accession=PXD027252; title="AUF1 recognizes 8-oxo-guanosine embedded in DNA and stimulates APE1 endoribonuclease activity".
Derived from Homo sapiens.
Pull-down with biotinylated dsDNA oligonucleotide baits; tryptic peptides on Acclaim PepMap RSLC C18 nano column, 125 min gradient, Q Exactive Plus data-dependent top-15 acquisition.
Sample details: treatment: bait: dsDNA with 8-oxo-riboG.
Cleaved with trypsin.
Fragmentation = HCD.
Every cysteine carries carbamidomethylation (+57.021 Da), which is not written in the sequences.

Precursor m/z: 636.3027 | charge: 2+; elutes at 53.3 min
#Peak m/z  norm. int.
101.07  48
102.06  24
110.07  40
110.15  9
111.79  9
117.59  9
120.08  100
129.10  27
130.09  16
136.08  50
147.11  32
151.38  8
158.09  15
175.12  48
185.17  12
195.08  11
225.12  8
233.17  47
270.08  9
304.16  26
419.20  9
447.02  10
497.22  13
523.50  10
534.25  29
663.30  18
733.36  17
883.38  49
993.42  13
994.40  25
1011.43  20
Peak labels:
  175.12 y1 +R
  304.16 y2 +E
  534.25 y4 +TE
  663.30 y5 +E
  883.38 y7 +GY
  1011.43 y8 +Q
  158.09 y1-NH3
  994.40 y8-NH3
  497.22 y8-H2O++
  233.17 a2
  101.07 imm Q
  102.06 imm E
  120.08 imm F
  136.08 imm Y
Peptide candidates:
1) LFQGYETEER [almost certain]
Modifications: none; Molecular formula: C56H82N14O20; Calculated monoisotopic mass: 1270.5830 Da; Precursor mass error: +6.2 ppm; Share of listed intensity explained: 67%; Protein: Male-specific lethal 1 homolog (MSL1, Q68DK7)